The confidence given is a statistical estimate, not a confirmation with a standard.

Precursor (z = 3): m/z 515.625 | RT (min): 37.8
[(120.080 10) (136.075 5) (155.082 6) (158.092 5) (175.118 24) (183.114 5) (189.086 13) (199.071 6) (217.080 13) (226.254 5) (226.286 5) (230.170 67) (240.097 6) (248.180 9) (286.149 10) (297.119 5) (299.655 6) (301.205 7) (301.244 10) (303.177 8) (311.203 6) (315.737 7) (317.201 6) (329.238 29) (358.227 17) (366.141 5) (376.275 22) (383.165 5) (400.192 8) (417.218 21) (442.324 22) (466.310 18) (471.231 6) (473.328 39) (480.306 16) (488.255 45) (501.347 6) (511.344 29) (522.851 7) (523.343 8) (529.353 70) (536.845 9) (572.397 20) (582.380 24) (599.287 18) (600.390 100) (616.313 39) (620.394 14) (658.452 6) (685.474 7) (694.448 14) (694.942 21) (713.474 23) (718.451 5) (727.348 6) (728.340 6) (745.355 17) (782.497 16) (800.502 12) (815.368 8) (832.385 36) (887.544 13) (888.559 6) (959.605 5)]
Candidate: (tmt)-VISALSEQANQR
How sure: confident, 99%
Modified residues: a TMT 6/10/11-plex tag on the N-terminus
Molecular formula: C62[13C]4H114N19[15N]O22
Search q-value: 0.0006
Protein: Kinesin-like protein KIF14 (KIF14, Q15058)
Taxon: Homo sapiens
Order not shown by the fragments: none
Ions assigned: 158.09 (y1-NH3), 175.12 (y1), 189.09 (internal SE-CO), 199.07 (internal SE-H2O), 217.08 (internal SE), 230.17 (intact tag), 286.15 (y2-NH3), 301.24 (a1), 303.18 (y2), 329.24 (b1), 400.19 (y3-NH3), 417.22 (y3), 442.32 (b2), 471.23 (y4-NH3), 488.26 (y4), 511.34 (b3-H2O), 529.35 (b3), 572.40 (a4), 582.38 (b4-H2O), 599.29 (y5-NH3), 600.39 (b4), 616.31 (y5), 685.47 (a5), 713.47 (b5), 727.35 (y6-H2O), 745.36 (y6), 782.50 (b6-H2O), 800.50 (b6), 815.37 (y7-NH3), 832.39 (y7)

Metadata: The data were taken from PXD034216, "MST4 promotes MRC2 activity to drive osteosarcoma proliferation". Biological source: Homo sapiens. The study examines how the kinase MST4 drives osteosarcoma cell proliferation. SaOS-2 osteosarcoma cells overexpressing MST4 were compared with empty-vector control cells (three dish replicates each) by TMT-labelled quantitative proteomics, with follow-up PRM validation and siRNA knockdown of candidate proteins. Sample conditions: strain: SaOS-2; material: osteosarcoma cells; tmt mix: MST4 overexpression and empty vector control, three replicates each. Digestion of the proteins employed trypsin. For these measurements the instrument was Orbitrap Fusion and fragmentation was done by HCD.